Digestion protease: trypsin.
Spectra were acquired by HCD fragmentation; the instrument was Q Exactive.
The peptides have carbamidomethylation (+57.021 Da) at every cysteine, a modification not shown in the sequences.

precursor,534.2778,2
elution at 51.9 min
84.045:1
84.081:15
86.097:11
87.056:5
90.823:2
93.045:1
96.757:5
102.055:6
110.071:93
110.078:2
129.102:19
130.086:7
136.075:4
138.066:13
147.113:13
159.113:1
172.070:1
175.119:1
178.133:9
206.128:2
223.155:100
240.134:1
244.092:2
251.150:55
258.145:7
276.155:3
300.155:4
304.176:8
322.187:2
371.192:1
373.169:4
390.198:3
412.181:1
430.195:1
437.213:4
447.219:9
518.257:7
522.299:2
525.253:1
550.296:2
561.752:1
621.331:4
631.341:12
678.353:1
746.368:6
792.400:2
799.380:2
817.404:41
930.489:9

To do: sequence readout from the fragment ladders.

The 2+ precursor ion, m/z 534.2778, has neutral mass 1066.541 Da.

Start at 19.018 (water plus a proton) and follow the y series from the C-terminus:
y1 147.113: +128.095 = K
y2 276.155: +129.042 = E
y3 390.198: +114.043 = N
y4 447.219: +57.021 = G
y5 518.257: +71.038 = A
y6 631.341: +113.084 = L/I
y7 746.368: +115.027 = D
y8 817.404: +71.036 = A
y9 930.489: +113.085 = L/I
Intact peptide (MH+) less the final y ion: 137.06 = H

We read the b series from the N-terminus, starting from a proton (1.007):
b2 251.150: +250.143 = perhaps H + L/I (order unknown)
b3 322.187: +71.037 = A
b4 437.213: +115.026 = D
b5 550.296: +113.083 = L/I
b6 621.331: +71.035 = A
b7 678.353: +57.022 = G
b8 792.400: +114.047 = N
MH+ less water exceeds the last b ion by 257.14, corresponding to perhaps E + K, or R + T (order unknown)

The sequence assigned to this spectrum is HIADLAGNEK, and its computed mass is 1066.541 Da. The steps do not tell L from I, so the letters chosen there are not shown by the ladders.

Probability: 99%
Interpreted peaks: 147.113 is y1, 276.155 is y2, 390.198 is y3, 447.219 is y4, 518.257 is y5, 631.341 is y6, 746.368 is y7, 817.404 is y8, 930.489 is y9, 251.150 is b2, 322.187 is b3, 437.213 is b4, 550.296 is b5, 621.331 is b6, 678.353 is b7, 792.400 is b8, 129.102 is y1-H2O, 130.086 is y1-NH3, 258.145 is y2-H2O, 373.169 is y3-NH3, 430.195 is y4-NH3, 304.176 is b3-H2O, 223.155 is a2, 522.299 is a5, 172.070 is internal-GN, 244.092 is internal-NE, 300.155 is internal-IAD, 371.192 is internal-ADLA, 84.045 is E-H2O immonium, 84.081 is K-NH3 immonium, 86.097 is L/I immonium, 87.056 is N immonium, 102.055 is E immonium, 110.071 is H immonium